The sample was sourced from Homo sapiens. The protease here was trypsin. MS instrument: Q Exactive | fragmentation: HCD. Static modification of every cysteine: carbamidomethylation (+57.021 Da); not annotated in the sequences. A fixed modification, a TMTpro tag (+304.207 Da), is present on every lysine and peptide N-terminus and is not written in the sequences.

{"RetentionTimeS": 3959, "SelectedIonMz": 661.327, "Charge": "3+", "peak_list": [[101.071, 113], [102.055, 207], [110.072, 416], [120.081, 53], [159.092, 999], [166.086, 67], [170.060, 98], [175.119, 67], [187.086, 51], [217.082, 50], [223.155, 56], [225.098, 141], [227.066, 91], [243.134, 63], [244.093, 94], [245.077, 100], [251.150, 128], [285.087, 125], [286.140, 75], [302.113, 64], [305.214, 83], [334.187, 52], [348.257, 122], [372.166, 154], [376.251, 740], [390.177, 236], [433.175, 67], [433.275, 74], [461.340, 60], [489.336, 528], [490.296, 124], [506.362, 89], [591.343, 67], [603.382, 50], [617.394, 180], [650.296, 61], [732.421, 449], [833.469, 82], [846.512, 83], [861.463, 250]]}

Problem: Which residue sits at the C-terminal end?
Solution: Phenylalanine (F)

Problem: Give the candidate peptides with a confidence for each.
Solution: ALQDEWDAVM[Oxidation]LHSF - very high

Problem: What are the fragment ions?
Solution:
  101.07 immonium Q
  102.06 immonium E
  110.07 immonium H
  120.08 immonium F
  159.09 immonium W
  166.09 y1
  217.08 DE-CO internal
  223.16 LH-CO internal
  225.10 HS internal
  227.07 DE-H2O internal
  244.09 QD internal
  245.08 DE internal
  251.15 LH internal
  286.14 DAV internal
  302.11 WD internal
  305.21 cleaved tag
  348.26 a1
  372.17 y3-H2O
  376.25 b1
  390.18 y3
  433.18 DAVM[Oxidation] internal
  461.34 a2
  489.34 b2
  617.39 b3
  650.30 y5
  732.42 b4
  833.47 a5
  861.46 b5

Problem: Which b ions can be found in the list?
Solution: b1, b2, b3, b4 and b5.

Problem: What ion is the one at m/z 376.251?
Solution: That peak, m/z 376.251, is b1: the first residue (A), charge 1+.

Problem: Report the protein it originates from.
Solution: Pre-mRNA-processing factor 19 (PRPF19, Q9UMS4), residues 77 to 90.

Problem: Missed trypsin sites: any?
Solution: No missed cleavages.